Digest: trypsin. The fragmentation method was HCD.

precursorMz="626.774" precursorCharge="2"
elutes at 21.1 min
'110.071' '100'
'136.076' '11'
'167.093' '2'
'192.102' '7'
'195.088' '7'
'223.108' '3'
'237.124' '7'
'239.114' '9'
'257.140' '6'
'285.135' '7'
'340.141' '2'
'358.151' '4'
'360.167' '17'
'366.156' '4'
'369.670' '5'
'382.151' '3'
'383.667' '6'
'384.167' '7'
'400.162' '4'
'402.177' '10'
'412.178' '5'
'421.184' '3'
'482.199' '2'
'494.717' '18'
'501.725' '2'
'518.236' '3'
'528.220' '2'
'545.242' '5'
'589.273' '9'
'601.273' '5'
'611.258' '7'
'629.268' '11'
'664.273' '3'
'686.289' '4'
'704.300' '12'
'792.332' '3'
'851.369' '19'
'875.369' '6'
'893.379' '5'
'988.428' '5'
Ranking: {"YTHFDAGTHGF": 0.99}
Formula: C58H73N15O17 | Calculated mass: 1251.5309 Da | Measured neutral mass: 1251.533 Da | Specificity: one end was not made by the enzyme
Peak identities: 223.108 y2 +GF | 360.167 y3 +H | 518.236 y5 +GT | 589.273 y6 +A | 704.300 y7 +D | 851.369 y8 +F | 988.428 y9 +H | 494.717 y9^2+ | 545.242 y10^2+ +T | 402.177 b3 +YTH | 664.273 b5 +FD | 792.332 b7 +AG | 893.379 b8 +T | 686.289 y7-H2O | 384.167 b3-H2O | 875.369 b8-H2O | 237.124 a2 | 167.093 internal HG-CO | 195.088 internal HG | 239.114 internal TH | 257.140 internal HF-CO | 285.135 internal HF | 400.162 internal HFD | 110.071 Imm-H | 136.076 Imm-Y